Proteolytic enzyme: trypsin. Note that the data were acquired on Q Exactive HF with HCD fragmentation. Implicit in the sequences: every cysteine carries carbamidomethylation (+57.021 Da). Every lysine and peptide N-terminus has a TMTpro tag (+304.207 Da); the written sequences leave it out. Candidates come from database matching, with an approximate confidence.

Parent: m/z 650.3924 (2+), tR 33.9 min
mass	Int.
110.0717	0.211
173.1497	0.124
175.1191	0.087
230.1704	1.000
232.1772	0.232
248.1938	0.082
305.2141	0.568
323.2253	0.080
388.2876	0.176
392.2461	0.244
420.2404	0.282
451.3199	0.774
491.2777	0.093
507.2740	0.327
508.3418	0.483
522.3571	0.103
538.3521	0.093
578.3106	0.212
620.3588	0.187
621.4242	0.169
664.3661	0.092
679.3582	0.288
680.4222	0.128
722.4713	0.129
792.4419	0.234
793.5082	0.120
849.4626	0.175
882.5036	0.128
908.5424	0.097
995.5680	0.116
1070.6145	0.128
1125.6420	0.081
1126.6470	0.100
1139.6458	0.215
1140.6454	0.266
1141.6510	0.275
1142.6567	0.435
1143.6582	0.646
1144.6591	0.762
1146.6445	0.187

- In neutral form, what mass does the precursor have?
  M = (m/z − 1.00728) × 2 = 1298.770 Da.

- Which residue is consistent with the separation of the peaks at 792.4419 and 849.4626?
  With a residue mass of 57.0215, glycine (G) matches the gap of 57.0207.

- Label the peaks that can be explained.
  cleaved tag 305.2141 | b1 392.2461 | y1 451.3199 | y2 508.3418 | b3 620.3588 | y4 680.4222 | b5 792.4419 | b6 849.4626 | y6 908.5424

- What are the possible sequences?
  SLDTAGK
Posterior probability: 85%
Runners-up: SDLTAGK, 5%
The peaks leave doubt about the order of one residue pair.

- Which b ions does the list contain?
  b1, b3, b5 and b6.